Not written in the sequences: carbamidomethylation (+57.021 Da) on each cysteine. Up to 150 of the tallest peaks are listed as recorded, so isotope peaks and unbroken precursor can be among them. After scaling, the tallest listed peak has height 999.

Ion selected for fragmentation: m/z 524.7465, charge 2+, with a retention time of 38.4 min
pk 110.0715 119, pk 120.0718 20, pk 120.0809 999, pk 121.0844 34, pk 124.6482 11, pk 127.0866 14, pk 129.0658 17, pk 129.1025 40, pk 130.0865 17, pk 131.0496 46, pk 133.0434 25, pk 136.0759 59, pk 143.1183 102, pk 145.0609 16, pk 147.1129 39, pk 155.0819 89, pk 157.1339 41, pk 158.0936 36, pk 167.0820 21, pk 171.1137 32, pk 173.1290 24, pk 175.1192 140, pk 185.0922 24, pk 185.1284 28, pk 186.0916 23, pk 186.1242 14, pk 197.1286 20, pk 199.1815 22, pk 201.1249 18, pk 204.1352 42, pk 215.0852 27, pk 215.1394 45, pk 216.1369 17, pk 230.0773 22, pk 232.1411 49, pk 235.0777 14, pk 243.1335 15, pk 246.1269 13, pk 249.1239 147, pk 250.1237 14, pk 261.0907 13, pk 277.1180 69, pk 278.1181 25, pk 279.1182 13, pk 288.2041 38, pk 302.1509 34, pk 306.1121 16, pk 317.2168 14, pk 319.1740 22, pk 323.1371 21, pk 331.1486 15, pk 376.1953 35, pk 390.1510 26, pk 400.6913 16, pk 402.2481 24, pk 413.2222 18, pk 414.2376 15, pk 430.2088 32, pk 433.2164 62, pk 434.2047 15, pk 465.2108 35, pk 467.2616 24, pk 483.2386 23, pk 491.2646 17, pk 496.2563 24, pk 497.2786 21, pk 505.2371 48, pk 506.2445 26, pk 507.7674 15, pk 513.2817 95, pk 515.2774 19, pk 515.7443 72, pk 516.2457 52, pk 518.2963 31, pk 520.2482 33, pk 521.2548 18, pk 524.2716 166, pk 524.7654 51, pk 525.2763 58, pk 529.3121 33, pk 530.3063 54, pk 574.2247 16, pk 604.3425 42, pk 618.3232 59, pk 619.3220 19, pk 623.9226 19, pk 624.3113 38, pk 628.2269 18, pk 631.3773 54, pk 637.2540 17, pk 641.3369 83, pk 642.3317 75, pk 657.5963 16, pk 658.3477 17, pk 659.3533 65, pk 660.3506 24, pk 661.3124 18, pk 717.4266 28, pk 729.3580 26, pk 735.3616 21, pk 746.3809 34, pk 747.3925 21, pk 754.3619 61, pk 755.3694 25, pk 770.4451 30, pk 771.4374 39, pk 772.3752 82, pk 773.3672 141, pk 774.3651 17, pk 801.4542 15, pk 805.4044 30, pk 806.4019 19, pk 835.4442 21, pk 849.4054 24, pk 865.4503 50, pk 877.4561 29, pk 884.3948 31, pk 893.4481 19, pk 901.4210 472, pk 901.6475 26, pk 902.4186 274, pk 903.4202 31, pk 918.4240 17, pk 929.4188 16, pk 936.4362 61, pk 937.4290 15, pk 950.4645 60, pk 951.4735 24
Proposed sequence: FEME(-h2o)QNLR [85%]
Intensity explained: 46%; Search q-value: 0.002; Source protein: Keratin, type I cytoskeletal 9 (KRT9, P35527); Protein positions: 243-250; Neutral mass: 1047.478 Da; Order taken from the database: none
Fragment assignments:
| m/z | ion |
|---|---|
| 120.0809 | imm. F |
| 121.0844 | imm. F iso1 |
| 158.0936 | y1-NH3 |
| 175.1192 | y1 |
| 249.1239 | a2 |
| 261.0907 | EM internal |
| 277.1180 | b2 |
| 288.2041 | y2 |
| 390.1510 | b3-H2O |
| 402.2481 | y3 |
| 513.2817 | y4-NH3 |
| 515.7443 | prec-H2O++ |
| 516.2457 | prec-H2O++ iso1 |
| 530.3063 | y4 |
| 624.3113 | y5-NH3 |
| 641.3369 | y5 |
| 754.3619 | y6-H2O |
| 755.3694 | y6-H2O iso1 |
| 772.3752 | y6 |
| 884.3948 | y7-NH3 |
| 901.4210 | y7 |
| 902.4186 | y7 iso1 |
| 903.4202 | y7 iso2 |

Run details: Sample organism: Homo sapiens. The sample: material: skin. Enzyme used for proteolysis: trypsin. Instrument = Orbitrap Exploris 480; fragmentation = HCD.